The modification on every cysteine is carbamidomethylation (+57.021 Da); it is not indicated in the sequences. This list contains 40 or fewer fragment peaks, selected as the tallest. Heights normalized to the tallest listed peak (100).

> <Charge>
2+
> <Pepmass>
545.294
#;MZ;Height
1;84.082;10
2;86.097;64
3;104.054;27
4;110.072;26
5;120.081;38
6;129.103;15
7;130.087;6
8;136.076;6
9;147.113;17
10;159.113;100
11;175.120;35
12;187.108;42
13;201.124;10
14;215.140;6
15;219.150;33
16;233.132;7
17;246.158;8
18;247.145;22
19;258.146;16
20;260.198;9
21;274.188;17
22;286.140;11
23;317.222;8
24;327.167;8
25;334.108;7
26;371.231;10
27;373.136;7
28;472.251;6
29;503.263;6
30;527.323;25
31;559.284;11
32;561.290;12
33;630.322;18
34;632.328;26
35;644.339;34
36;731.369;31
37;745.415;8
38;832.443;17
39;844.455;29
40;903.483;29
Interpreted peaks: 147.11 y1, 260.20 y2, 561.29 y5, 632.33 y6, 745.42 y7, 832.44 y8, 903.48 y9, 187.11 b2, 258.15 b3, 129.10 y1-18, 130.09 y1-17, 371.23 y3-18, 327.17 b4-18, 159.11 a2, 201.12 internal SI, 373.14 internal AGDE, 84.08 K-17 immonium, 86.10 L/I immonium
Candidate peptides:
  SVASIAGDEIK (prob. 99%)
Mods: none | Calculated monoisotopic mass: 1088.5714 Da | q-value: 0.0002 | Source protein: Succinate-semialdehyde dehydrogenase (NADP(+)) 1 (gabD1, A0ABY3YVQ3) | Protein positions: 219-229 | Taxon: Streptomyces rimosus

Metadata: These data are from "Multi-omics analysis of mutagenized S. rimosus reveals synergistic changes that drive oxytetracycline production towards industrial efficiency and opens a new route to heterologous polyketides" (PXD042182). Sample: Streptomyces rimosus subsp. rimosus. Sample details: material: cells. The digestion used trypsin. Spectrometer: Q Exactive HF. Charge deconvolution was applied to those fragments whose charge was readable.